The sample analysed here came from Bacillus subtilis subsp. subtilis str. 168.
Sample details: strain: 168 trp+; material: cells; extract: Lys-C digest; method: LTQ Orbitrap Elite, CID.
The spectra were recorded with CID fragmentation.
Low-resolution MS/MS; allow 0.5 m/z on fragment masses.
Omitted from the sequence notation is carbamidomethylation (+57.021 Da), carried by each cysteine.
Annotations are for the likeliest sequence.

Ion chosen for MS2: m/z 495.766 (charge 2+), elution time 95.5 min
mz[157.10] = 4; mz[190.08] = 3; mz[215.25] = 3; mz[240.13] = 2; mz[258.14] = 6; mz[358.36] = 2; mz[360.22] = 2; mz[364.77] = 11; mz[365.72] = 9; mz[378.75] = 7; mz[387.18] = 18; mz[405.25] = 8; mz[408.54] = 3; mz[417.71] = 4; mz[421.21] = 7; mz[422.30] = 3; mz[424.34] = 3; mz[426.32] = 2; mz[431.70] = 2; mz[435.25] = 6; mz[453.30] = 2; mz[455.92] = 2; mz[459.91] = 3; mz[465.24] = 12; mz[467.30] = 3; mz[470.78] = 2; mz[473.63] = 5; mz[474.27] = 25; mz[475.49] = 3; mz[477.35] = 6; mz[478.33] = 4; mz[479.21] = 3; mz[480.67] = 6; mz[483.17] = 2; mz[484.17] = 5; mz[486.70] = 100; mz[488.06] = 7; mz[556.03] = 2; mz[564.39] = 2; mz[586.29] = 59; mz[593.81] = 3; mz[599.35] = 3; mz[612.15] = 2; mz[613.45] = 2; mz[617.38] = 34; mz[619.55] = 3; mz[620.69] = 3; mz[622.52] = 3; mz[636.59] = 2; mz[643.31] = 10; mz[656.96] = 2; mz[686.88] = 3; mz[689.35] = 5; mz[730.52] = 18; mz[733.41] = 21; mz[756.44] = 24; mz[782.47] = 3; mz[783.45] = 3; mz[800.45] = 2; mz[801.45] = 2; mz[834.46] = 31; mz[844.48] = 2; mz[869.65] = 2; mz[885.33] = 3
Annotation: 586.29 is y6, 733.41 is y7 +F, 834.46 is y8 +T, 417.71 is y8^2+, 157.10 is b1 +(carb)-I, 258.14 is b2 +T, 405.25 is b3 +F, 617.38 is b5 +PD, 844.48 is b8 +GAV, 240.13 is b2-H2O, 387.18 is b3-H2O, 599.35 is b5-H2O, 474.27 is a4, 486.70 is precursor-H2O^2+
Candidates, best first:
#1 (carb)-ITFPDGAVK	0.90
Molecular formula: C45H71N11O14; Theoretical neutral mass: 989.5182 Da; Explained intensity: 58%; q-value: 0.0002; Neutral mass: 989.517 Da